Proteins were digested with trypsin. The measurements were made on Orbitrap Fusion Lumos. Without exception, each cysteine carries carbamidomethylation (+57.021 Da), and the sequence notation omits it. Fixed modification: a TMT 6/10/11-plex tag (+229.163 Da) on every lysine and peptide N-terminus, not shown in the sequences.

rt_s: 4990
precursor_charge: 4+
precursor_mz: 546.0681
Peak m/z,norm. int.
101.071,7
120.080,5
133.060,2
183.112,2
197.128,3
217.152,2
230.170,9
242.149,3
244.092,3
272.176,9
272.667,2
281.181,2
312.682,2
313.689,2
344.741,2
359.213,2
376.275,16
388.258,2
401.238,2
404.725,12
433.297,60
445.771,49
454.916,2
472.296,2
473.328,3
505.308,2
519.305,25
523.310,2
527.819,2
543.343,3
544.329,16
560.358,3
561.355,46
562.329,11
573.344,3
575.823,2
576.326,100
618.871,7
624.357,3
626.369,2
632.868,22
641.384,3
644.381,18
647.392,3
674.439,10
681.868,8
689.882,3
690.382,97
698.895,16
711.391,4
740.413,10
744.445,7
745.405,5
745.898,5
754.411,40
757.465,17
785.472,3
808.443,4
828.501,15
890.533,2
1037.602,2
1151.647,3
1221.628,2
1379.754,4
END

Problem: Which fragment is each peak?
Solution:
mz,ion
576.326,b6 2+
690.382,b8 2+
433.297,y2
445.771,b4 2+
561.355,y3
754.411,b9 2+
519.305,b5 2+
632.868,b7 2+
544.329,y3-NH3
376.275,y1
674.439,y4
230.170,intact tag
681.868,b8-NH3 2+
101.071,immonium Q
745.898,b9-NH3 2+
745.405,b9-H2O 2+
120.080,immonium F
1379.754,b8
1151.647,b6
785.472,y5-NH3
624.357,b7-NH3 2+
244.092,int DQ
543.343,y3-H2O
242.149,int QL
388.258,b3 2+
272.667,y3-NH3 2+
890.533,b4
281.181,y3 2+
217.152,y2 2+
344.741,b2 2+
1037.602,b5

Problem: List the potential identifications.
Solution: KTSDFNLDQLQGK - 99%
Probable co-eluting peptide: EITALAPSTM[Oxidation]K, charge 3, m/z 545.98; its peaks: b2 472.296, y2 523.310, b3 573.344, b4 644.381, y4 711.391, b5 757.465, y5 808.443, b6 828.501